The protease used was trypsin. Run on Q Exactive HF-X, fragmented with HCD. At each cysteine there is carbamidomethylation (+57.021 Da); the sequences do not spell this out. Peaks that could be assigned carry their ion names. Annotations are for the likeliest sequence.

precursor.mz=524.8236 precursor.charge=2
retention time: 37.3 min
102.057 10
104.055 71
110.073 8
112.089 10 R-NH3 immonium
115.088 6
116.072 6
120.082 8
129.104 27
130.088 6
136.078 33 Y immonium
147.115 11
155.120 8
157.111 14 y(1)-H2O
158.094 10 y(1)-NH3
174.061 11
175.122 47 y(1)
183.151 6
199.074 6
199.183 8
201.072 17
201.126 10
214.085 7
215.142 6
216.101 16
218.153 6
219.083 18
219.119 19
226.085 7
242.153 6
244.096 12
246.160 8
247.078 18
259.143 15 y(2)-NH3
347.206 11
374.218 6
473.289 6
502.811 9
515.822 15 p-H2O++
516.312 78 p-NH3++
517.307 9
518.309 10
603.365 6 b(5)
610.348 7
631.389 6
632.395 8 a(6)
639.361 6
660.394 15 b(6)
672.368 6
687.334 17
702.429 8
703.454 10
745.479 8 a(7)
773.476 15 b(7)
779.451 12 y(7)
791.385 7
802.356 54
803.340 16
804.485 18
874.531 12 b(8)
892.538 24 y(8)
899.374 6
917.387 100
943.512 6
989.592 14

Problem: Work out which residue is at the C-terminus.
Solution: Arginine (R)

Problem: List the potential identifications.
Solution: RLAYVGITR (0.95)

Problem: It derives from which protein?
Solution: ATP-dependent DNA helicase (pcrA, A0AB35FZY1, Leuconostoc gelidum), residues 603 to 611 (other genes whose proteins hold it: 5).

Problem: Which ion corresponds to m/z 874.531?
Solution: That peak, m/z 874.531, is b(8): the first 8 residues (RLAYVGIT), charge 1+.